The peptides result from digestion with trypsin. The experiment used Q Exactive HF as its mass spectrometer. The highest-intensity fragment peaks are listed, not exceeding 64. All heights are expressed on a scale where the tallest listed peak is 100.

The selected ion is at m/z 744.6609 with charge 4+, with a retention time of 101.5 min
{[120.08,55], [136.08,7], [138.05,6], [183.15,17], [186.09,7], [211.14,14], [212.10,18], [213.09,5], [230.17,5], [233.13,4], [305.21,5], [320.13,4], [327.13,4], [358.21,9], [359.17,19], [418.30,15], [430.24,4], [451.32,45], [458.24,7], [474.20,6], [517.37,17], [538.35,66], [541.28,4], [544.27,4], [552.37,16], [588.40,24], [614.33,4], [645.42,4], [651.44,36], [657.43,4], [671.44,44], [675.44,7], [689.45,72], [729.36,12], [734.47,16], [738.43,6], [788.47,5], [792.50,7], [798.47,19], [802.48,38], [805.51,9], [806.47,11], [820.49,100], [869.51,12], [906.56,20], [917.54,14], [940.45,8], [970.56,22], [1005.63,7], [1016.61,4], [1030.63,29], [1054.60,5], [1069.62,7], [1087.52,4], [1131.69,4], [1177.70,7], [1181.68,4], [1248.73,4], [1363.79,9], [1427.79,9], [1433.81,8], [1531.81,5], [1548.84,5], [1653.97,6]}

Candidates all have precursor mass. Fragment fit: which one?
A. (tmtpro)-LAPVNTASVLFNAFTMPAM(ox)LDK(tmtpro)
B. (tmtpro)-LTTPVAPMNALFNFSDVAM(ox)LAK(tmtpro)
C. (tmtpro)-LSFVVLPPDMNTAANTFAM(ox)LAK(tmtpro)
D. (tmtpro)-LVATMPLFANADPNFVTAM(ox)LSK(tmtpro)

The answer is D.

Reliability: near certain, 99%
Peak labels: 451.32 y1; 538.35 y2; 651.44 y3; 798.47 y4; 869.51 y5; 970.56 y6; 1069.62 y7; 1427.79 y10; 418.30 b1; 517.37 b2; 588.40 b3; 689.45 b4; 820.49 b5; 917.54 b6; 1030.63 b7; 1177.70 b8; 1248.73 b9; 1433.81 b11; 1548.84 b12; 734.47 y4-64; 805.51 y5-64; 906.56 y6-64; 1005.63 y7-64; 1363.79 y10-64; 671.44 b4-18; 802.48 b5-18; 1531.81 b12-17; 792.50 a5; 183.15 int PL-28; 186.09 int AN; 211.14 int PL; 212.10 int PN; 213.09 int DP; 320.13 int TAM(ox); 327.13 int DPN; 358.21 int PLF; 359.17 int PNF; 458.24 int PNFV; 474.20 int DPNF; 614.33 int PLFANA; 120.08 Imm-F; 305.21 whole tag